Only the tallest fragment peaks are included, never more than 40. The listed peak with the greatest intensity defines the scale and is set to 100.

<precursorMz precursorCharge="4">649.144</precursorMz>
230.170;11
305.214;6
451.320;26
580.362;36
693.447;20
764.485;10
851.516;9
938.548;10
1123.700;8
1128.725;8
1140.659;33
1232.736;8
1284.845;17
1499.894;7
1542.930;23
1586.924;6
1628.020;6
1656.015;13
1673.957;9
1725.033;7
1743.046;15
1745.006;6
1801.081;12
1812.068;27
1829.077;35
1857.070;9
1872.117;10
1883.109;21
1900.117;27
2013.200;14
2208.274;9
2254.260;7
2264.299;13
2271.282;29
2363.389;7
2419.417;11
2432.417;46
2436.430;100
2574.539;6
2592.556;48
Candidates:
  (tmtpro)-K(tmtpro)K(tmtpro)DEELSSALEK(tmtpro), probability 0.99
Chemical formula: C90[13C]28H201N19[15N]8O35
Share of listed intensity explained: 34%
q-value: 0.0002
Organism: Rattus norvegicus
Observed mass: 2592.547 Da
What each peak is: 305.214 [tag ion], 451.320 [y1], 580.362 [y2], 693.447 [y3], 764.485 [y4], 851.516 [y5], 938.548 [y6], 1284.845 [b3], 1542.930 [b5], 1628.020 [a6], 1656.015 [b6], 1725.033 [b7-H2O], 1743.046 [b7], 1812.068 [b8-H2O], 1883.109 [b9-H2O]

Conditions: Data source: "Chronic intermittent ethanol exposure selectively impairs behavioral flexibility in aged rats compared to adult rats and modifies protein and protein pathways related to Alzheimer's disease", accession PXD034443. The sample derives from Rattus norvegicus. Sample conditions: material: hippocampus; time: young adult (8 weeks old at start); tmt mix: ethanol gavage and water gavage rats; fraction: 7. Enzymatic digestion was performed using trypsin. The peptides were measured on Q Exactive HF.